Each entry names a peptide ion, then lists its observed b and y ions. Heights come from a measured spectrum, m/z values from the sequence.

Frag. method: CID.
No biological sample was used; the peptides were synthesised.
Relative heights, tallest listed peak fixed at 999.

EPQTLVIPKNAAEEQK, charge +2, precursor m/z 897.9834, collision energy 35
1014.521 999 y9
1127.605 449 y10
1226.674 347 y11
533.257 285 y4
833.462 224 y15++
668.361 143 b6
781.445 122 b7
784.936 102 y14++
720.906 61 y13++
1339.758 61 y12
569.293 41 b5
789.374 41 y7
824.931 41 b15++
1391.753 41 b13
1440.806 41 y13
1520.796 41 b14
604.294 20 y5
675.331 20 y6
917.469 20 y8

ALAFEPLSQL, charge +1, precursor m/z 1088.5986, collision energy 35
557.329 999 y5
957.504 599 b9
829.445 250 b8
742.413 230 b7
686.372 90 y6
904.477 70 y8
833.440 60 y7
347.193 30 y3
532.277 30 b5
629.329 30 b6

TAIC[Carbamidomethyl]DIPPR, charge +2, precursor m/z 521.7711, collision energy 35
369.224 999 y3
435.729 569 y7++
674.318 519 b6
757.366 330 y6
597.336 170 y5
870.450 120 y7
482.309 100 y4
561.234 100 b5
286.176 60 b3
379.187 50 y6++
446.207 50 b4
173.092 40 b2
175.119 40 y1
272.172 40 y2
241.658 30 y4++
771.371 30 b7
471.247 20 y8++
868.423 20 b8

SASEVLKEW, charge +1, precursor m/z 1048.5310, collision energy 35
844.441 999 b8
587.304 130 b6
462.235 100 y3
575.319 100 y4
474.219 70 b5
715.398 70 b7
890.462 40 y7
674.387 30 y5
375.151 10 b4
803.430 10 y6

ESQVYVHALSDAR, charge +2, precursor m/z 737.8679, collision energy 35
769.395 999 y7
1031.527 709 y9
868.464 539 y8
1229.580 539 b11
246.156 509 y2
632.336 380 y6
561.299 210 y5
843.400 150 b7
914.437 140 b8
1027.521 140 b9
1130.595 140 y10
448.215 120 y4
706.341 100 b6
607.272 90 b5
673.347 80 y12++
345.140 70 b3
444.209 70 b4
565.801 70 y10++
629.831 70 y11++
516.267 60 y9++
361.183 30 y3
385.201 30 y7++
1114.553 30 b10
1300.617 20 b12
434.735 10 y8++

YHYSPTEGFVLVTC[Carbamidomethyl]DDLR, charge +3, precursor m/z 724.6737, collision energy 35
697.343 999 b12++
779.335 849 y6
678.288 619 y5
747.867 559 b13++
647.809 549 b11++
878.404 450 y7
591.267 370 b10++
999.451 280 b17++
991.488 230 y8
648.278 180 b5
942.909 160 b16++
518.257 150 y4
541.733 150 b9++
827.882 150 b14++
1181.526 140 b10
496.247 120 y8++
885.396 100 b15++
1294.646 100 y11
439.688 90 b7++
545.782 80 y9++
935.389 80 b8
390.171 70 y6++
712.348 70 y12++
1082.458 70 b9
288.203 60 y2
936.446 50 y16++
1090.556 40 y9
301.130 30 b2
403.230 30 y3
464.193 30 b3
762.872 30 y13++
551.225 20 b4
619.316 20 y10++
749.325 20 b6
854.914 20 y15++
1393.679 20 b12
324.642 10 b5++
339.647 10 y5++
468.198 10 b8++
811.398 10 y14++
1237.625 10 y10

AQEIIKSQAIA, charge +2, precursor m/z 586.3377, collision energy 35
541.814 999 b10++
555.314 689 b5
485.272 529 b9++
969.536 529 b9
730.446 400 y7
972.572 340 y9
617.362 290 y6
442.230 240 b4
843.530 170 y8
329.146 140 b3
683.409 130 b6
200.103 100 b2
898.499 100 b8
489.267 90 y5
203.139 70 y2
486.790 60 y9++
550.819 60 y10++
770.441 60 b7
274.176 30 y3
402.235 30 y4
385.724 20 b7++
422.269 20 y8++
449.753 20 b8++
342.208 10 b6++

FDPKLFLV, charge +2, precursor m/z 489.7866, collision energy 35
716.471 999 y6
358.739 549 y6++
263.103 519 b2
431.247 230 b7++
861.487 230 b7
748.403 60 b6
231.170 40 y2
416.252 20 y7++
601.334 20 b5
831.497 20 y7
360.155 10 b3

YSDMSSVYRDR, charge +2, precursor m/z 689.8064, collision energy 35
507.245 999 y8++
1204.494 390 b10
564.759 100 y9++
366.130 60 b3
671.234 60 b6
441.725 30 y7++
608.275 30 y10++
1089.467 30 b9
290.146 20 y2
398.209 20 y6++
609.310 20 y4
708.379 20 y5
795.411 10 y6
882.443 10 y7

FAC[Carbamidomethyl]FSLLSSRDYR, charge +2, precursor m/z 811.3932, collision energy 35
1284.604 999 b11
338.182 639 y2
783.374 70 y6
726.328 40 b6
1447.667 30 b12
379.143 20 b3
622.325 20 y10++
702.340 20 y11++
724.337 20 b12++
839.412 20 b7
453.209 10 y3
696.342 10 y5
737.859 10 y12++
896.458 10 y7
1169.577 10 b10